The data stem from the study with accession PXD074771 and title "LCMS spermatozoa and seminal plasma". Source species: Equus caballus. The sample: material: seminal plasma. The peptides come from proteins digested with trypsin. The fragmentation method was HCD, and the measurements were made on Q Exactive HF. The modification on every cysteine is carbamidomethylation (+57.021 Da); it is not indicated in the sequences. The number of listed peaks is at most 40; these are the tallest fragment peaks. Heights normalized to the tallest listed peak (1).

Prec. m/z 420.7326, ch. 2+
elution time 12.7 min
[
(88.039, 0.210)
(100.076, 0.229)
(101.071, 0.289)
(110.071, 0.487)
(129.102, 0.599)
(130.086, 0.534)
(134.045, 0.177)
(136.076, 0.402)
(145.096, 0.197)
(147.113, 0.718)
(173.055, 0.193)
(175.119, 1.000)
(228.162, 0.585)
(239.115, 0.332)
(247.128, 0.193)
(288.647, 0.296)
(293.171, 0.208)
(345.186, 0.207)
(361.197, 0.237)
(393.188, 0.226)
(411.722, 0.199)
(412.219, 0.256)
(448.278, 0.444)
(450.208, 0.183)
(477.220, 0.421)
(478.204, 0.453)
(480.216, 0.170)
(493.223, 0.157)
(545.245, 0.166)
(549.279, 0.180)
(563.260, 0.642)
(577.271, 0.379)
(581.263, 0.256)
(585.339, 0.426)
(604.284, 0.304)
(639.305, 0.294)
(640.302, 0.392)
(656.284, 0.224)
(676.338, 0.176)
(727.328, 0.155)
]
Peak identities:
ion	m/z
y1 +K	147.113
y4 +STL	448.278
y5 +H	585.339
y5^2	293.171
b3 +[Formyl]-VQH	393.188
b4 +S	480.216
b5 +T	581.263
y1-18	129.102
y1-17	130.086
b5-18	563.260
b6-18	676.338
a1	100.076
parent-18^2	411.722
parent-17^2	412.219
imm. Q	101.071
imm. H	110.071
Interpretation: [Formyl]-VQHSTLK (confidence 85%)
Modifications: formylation on the N-terminus; Chemical formula: C36H61N11O12; Precursor mass error: +0.6 ppm; Cleavages seen: 5 of 6; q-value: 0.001; Neutral mass: 839.451 Da; Residues whose order the peaks leave open: V1-Q2